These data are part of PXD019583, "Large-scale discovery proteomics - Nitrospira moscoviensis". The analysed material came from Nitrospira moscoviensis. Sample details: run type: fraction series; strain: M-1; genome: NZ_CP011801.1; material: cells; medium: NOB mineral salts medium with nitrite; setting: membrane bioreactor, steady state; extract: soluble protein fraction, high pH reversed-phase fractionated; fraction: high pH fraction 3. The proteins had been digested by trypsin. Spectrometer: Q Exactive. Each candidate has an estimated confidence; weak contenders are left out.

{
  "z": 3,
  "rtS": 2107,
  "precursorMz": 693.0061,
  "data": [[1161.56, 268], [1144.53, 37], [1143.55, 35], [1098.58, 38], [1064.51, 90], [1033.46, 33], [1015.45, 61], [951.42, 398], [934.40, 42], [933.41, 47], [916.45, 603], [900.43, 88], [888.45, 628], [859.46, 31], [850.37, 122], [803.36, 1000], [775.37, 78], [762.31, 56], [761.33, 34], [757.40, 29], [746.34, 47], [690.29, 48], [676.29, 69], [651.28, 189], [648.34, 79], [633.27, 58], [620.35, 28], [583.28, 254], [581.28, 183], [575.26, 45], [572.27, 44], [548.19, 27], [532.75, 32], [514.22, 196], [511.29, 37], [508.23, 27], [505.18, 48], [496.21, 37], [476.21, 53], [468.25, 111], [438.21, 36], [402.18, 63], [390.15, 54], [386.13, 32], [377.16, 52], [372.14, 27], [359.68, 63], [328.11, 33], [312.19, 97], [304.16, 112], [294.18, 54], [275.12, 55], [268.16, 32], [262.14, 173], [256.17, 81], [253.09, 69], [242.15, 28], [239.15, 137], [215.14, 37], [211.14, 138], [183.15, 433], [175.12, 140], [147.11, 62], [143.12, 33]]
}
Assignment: VRPDDYGIPITAQHHDDK
Posterior probability: 99%
Other possibilities: n/a
PTMs: none | Precursor mass error: -2.9 ppm | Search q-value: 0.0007 | From protein: Putative Nitrite oxidoreductase, alpha subunit (NITMOv2_4538, A0A0K2GJY5) | Organism: Nitrospira moscoviensis | Peptide ends: one end was not made by the enzyme | Residues whose order the peaks leave open: V1-R2, P3-D4, A12-Q13
Peak annotations: 147.11 = y1+ | 183.15 = int IP-CO | 211.14 = int IP | 215.14 = int IT | 239.15 = b2-NH3+ | 253.09 = int HD | 256.17 = b2+ | 262.14 = y2+ | 268.16 = int GIP | 275.12 = int HH | 294.18 = int PIT-H2O | 312.19 = int PIT | 328.11 = int PDD | 377.16 = y3+ | 402.18 = b7++ | 438.21 = int TAQH | 468.25 = b4+ | 476.21 = y8++ | 496.21 = y4-H2O+ | 505.18 = int HHDD | 511.29 = int PITAQ | 514.22 = y4+ | 532.75 = y9++ | 548.19 = int PDDYG | 572.27 = y10-H2O++ | 581.28 = y10++ | 583.28 = b5+ | 633.27 = y5-H2O+ | 648.34 = int PITAQH | 651.28 = y5+ | 746.34 = b6+ | 761.33 = y6-H2O+ | 762.31 = y6-NH3+ | 775.37 = a7+ | 803.36 = b7+ | 850.37 = y7+ | 888.45 = a8+ | 916.45 = b8+ | 933.41 = y8-H2O+ | 934.40 = y8-NH3+ | 951.42 = y8+ | 1064.51 = y9+ | 1143.55 = y10-H2O+ | 1144.53 = y10-NH3+ | 1161.56 = y10+